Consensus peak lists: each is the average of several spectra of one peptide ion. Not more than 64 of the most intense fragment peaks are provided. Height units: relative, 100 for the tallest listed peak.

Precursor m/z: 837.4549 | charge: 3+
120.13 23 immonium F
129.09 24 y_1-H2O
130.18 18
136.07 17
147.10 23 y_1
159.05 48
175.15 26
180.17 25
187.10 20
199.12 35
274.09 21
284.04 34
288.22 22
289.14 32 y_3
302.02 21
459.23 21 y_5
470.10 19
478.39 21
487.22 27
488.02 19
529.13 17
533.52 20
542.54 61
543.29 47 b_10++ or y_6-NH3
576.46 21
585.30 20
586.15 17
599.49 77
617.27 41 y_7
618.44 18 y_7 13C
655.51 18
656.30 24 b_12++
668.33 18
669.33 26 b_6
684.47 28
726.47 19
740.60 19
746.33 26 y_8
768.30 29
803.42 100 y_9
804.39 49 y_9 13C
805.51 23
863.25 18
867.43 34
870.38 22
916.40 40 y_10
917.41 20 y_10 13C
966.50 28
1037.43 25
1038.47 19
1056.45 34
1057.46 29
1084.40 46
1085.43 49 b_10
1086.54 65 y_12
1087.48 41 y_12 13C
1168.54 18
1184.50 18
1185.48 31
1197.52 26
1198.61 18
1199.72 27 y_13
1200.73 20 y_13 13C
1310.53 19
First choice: LGHN(+0.98)FVGTEQ(+0.98)ILLGLIGEGTGIAAK
Est. probability: 99%
Alternative assignments: nothing close
PTMs: deamidation on N4 and deamidation on Q10
Intensity explained: 38%
Stretches of unproven order: L1-V6, G7-Q10, G14-L15, G19-T20, G21-I22

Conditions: The sample is from Zea mays. Dissociation method: HCD. Expect fragment mass errors of up to 0.5 m/z.